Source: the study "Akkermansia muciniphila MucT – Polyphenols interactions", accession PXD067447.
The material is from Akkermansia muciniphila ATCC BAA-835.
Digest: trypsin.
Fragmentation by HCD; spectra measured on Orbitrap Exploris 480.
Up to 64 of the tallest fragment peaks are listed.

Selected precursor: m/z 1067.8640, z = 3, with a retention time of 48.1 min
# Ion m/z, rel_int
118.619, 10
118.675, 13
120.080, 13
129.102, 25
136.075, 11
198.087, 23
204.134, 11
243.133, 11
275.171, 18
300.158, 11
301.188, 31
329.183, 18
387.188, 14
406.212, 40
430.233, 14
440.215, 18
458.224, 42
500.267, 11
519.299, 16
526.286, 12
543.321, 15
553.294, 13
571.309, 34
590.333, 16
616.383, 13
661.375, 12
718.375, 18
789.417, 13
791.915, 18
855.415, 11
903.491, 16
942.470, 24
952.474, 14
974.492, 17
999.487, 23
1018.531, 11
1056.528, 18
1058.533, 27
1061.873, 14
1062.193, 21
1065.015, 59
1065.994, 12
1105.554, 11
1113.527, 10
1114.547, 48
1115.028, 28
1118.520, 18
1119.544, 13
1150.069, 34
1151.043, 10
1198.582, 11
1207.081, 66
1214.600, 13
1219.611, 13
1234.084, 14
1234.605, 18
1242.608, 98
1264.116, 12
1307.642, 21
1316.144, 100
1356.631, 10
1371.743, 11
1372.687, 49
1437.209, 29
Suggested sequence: ASGLELFANAVMNGGGLKDHSNDELAAIMAGK
Est. probability: 99%
Precursor mass error: +3.4 ppm; Intensity explained: 78%; Cleavages seen: 19 of 31; From protein: Peptidase M16 domain protein (Amuc_0576, B2UPD6); Residues: 537-568; Protein's organism: Akkermansia muciniphila; Precursor neutral mass: 3200.570 Da; Order not fixed by the main ion series: A1-L4, G14-H20, S21-N22, E24-L25, G31-K32
Explained peaks: 204.134 -> y2 +GK | 275.171 -> y3 +A | 406.212 -> y4 +M | 519.299 -> y5 +I | 590.333 -> y6 +A | 661.375 -> y7 +A | 903.491 -> y9 +EL | 1018.531 -> y10 +D | 1219.611 -> y12 +SN | 942.470 -> y19(2+) | 999.487 -> y20(2+) +N | 1065.015 -> y21(2+) +M | 1114.547 -> y22(2+) +V | 1150.069 -> y23(2+) +A | 1207.081 -> y24(2+) +N | 1242.608 -> y25(2+) +A | 1316.144 -> y26(2+) +F | 1372.687 -> y27(2+) +L | 1437.209 -> y28(2+) +E | 329.183 -> b4 | 458.224 -> b5 +E | 571.309 -> b6 +L | 718.375 -> b7 +F | 789.417 -> b8 +A | 974.492 -> b10 +NA | 129.102 -> y1-H2O | 1105.554 -> y22-H2O(2+) | 1198.582 -> y24-NH3(2+) | 1234.084 -> y25-NH3(2+) | 1307.642 -> y26-NH3(2+) | 198.087 -> b3-H2O | 440.215 -> b5-H2O | 553.294 -> b6-H2O | 1056.528 -> b11-NH3 | 301.188 -> a4 | 430.233 -> a5 | 1061.873 -> precursor-H2O(3+) | 1062.193 -> precursor-NH3(3+) | 243.133 -> int. LE | 300.158 -> int. GLE | 387.188 -> int. SGLE | 120.080 -> F immonium